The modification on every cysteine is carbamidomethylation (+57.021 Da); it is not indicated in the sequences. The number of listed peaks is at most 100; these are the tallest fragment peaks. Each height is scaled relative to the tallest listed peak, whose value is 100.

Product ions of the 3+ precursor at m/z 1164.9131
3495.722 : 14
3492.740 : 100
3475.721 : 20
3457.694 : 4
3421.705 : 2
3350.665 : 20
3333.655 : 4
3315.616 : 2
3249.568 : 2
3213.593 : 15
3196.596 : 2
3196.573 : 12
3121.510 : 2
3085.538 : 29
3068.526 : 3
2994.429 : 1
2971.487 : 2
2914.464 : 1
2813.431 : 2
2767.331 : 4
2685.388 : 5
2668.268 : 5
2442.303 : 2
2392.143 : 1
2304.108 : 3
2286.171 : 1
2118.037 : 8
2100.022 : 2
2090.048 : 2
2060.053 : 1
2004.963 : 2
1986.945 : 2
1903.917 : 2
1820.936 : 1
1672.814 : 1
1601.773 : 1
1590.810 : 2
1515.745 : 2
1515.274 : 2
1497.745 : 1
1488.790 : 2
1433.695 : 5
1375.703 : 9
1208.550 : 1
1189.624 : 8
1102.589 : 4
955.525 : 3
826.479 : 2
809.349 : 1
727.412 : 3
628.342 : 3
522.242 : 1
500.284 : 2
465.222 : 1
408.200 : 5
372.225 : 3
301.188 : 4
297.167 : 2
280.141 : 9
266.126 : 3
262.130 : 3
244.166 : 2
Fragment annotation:
m/z 244.166: y2 +PK
m/z 301.188: y3 +G
m/z 372.225: y4 +A
m/z 500.284: y5 +Q
m/z 628.342: y6 +Q
m/z 727.412: y7 +V
m/z 826.479: y8 +V
m/z 955.525: y9 +E
m/z 1102.589: y10 +F
m/z 1189.624: y11 +S
m/z 1375.703: y12 +W
m/z 1488.790: y13 +L
m/z 1820.936: y17
m/z 2060.053: y20 +PAA
m/z 2813.431: y27
m/z 2914.464: y28 +T
m/z 2971.487: y29 +G
m/z 3085.538: y31 +GG
m/z 3213.593: y32 +Q
m/z 3350.665: y33 +H
m/z 3421.705: y34 +A
m/z 280.141: b3 +AAH
m/z 408.200: b4 +Q
m/z 465.222: b5 +G
m/z 522.242: b6 +G
m/z 809.349: b9 +GTE
m/z 1208.550: b13
m/z 1433.695: b15 +PK
m/z 1601.773: b17 +PA
m/z 1672.814: b18 +A
m/z 1903.917: b21 +SGS
m/z 2004.963: b22 +T
m/z 2118.037: b23 +L
m/z 2304.108: b24 +W
m/z 3121.510: b31
m/z 3249.568: b33 +AG
m/z 3068.526: y31-17
m/z 3196.573: y32-17
m/z 3333.655: y33-17
m/z 262.130: b3-18
m/z 1986.945: b22-18
m/z 2100.022: b23-18
m/z 2090.048: a23
m/z 3492.740: precursor
m/z 266.126: int HQ
Ranking:
1. AAHQGGGTEGGERPKPAASGSTLWSFEVVQQAGPK (0.99)
Modifications: none
Chemical formula: C151H234N46O50
Calculated monoisotopic mass: 3491.7182 Da
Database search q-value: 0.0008
Protein: Heme-degrading monooxygenase HmoB (mhuD, A0ABY3Z7I6)
Residues: 90-124
Organism: Streptomyces rimosus
Order taken from the database: G10-R13, P14-K15, P16-A17, S19-S21, P34-K35

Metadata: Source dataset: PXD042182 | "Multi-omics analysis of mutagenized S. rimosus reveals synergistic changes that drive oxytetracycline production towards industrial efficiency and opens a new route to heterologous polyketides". Source organism: Streptomyces rimosus subsp. rimosus. Sample details: material: cells. Protease for the digest: trypsin. Instrument = Q Exactive HF. Where isotope peaks gave a fragment's charge, it was converted to its singly charged m/z.